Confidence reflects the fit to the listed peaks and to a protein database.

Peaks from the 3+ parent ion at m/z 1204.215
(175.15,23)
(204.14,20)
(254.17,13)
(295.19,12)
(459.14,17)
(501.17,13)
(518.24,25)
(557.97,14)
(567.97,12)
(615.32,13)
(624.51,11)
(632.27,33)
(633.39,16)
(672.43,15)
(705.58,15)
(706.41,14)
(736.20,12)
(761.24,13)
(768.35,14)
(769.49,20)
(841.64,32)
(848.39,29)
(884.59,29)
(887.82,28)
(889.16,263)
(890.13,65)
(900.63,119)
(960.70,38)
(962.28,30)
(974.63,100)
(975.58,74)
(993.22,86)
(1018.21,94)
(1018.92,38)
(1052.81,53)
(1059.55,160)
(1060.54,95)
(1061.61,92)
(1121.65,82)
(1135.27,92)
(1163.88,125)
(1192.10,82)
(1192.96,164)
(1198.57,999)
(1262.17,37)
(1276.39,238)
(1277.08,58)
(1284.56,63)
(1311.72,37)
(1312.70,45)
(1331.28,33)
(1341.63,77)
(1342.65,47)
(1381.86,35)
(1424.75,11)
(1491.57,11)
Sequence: RPFAVTSQSFSSNSEGQHSSFGPQPNSENTQNR via the M+1 peak
Estimated probability: 0.75
Could also be: RPFAVTSQSFSSNSEGQ[+0.9840]HSSFGPQPNSENTQNR 0.05
Neutral mass: 3609.623 Da (M+1 peak)
Ion assignments, assuming the first:
(175.15,23) = y1
(204.14,20) = none
(254.17,13) = none
(295.19,12) = none
(459.14,17) = none
(501.17,13) = none
(518.24,25) = y4
(557.97,14) = none
(567.97,12) = none
(615.32,13) = none
(624.51,11) = none
(632.27,33) = y5
(633.39,16) = y5 isotope
(672.43,15) = b6
(705.58,15) = none
(706.41,14) = none
(736.20,12) = none
(761.24,13) = none
(768.35,14) = none
(769.49,20) = none
(841.64,32) = none
(848.39,29) = y7
(884.59,29) = none
(887.82,28) = none
(889.16,263) = none
(890.13,65) = none
(900.63,119) = y16 2+
(960.70,38) = none
(962.28,30) = none
(974.63,100) = b9 or b18 2+
(975.58,74) = none
(993.22,86) = y18 2+
(1018.21,94) = b19 2+
(1018.92,38) = none
(1052.81,53) = none
(1059.55,160) = y9
(1060.54,95) = y9 isotope
(1061.61,92) = none
(1121.65,82) = b10
(1135.27,92) = b21 2+
(1163.88,125) = b22 2+
(1192.10,82) = none
(1192.96,164) = y22-H2O 2+ or y22-NH3 2+
(1198.57,999) = none
(1262.17,37) = none
(1276.39,238) = b24 2+
(1277.08,58) = none
(1284.56,63) = y11
(1311.72,37) = none
(1312.70,45) = none
(1331.28,33) = none
(1341.63,77) = y12
(1342.65,47) = y12 isotope
(1381.86,35) = none
(1424.75,11) = none
(1491.57,11) = none

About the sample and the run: The material is from Mus musculus. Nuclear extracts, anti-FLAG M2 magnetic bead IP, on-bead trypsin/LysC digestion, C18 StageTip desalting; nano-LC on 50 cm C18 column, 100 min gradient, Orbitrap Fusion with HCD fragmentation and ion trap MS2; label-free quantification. The sample: strain: TX1072 female embryonic stem cell line or derived clone; material: embryonic stem cell nuclear extract; extract: anti-FLAG immunoprecipitation, on-bead digest. The sample was digested using trypsin. Instrument: Orbitrap Fusion; fragmentation: HCD. Low-resolution MS/MS; allow 0.5 m/z on fragment masses.